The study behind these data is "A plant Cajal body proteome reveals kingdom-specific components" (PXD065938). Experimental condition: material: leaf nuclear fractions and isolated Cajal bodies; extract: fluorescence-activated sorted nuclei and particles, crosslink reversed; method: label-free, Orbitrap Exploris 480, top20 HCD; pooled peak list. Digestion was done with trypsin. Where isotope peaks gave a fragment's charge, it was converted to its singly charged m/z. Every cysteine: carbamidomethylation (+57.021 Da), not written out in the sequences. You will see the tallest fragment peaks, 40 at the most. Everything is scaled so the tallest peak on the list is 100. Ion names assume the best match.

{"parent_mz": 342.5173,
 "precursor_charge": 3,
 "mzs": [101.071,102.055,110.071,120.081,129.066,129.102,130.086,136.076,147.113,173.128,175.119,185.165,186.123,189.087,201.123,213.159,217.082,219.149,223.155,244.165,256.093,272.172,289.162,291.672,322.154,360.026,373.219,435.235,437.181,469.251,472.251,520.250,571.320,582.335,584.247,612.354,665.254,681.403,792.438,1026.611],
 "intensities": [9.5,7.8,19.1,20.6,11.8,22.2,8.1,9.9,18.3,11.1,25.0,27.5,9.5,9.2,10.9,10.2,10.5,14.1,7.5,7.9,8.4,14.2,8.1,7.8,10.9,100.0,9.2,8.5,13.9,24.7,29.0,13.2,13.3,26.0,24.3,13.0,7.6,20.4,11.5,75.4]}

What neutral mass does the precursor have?
It is 1024.530 Da, since (m/z − 1.00728) × 3 gives that value.

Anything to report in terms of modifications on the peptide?
Modifications to report: none.

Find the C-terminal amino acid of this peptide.
Lysine, K.

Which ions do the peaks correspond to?
ion	m/z
y1 +K	147.113
y5	469.251
y6 +L	582.335
y6++	291.672
y7 +V	681.403
b2 +AG	129.066
y1-H2O	129.102
y1-NH3	130.086
y2-H2O	186.123
y8-H2O	792.438
a2	101.071
E immonium	102.055
H immonium	110.071

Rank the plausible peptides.
AGSEVLGHAGK
Reliability: firm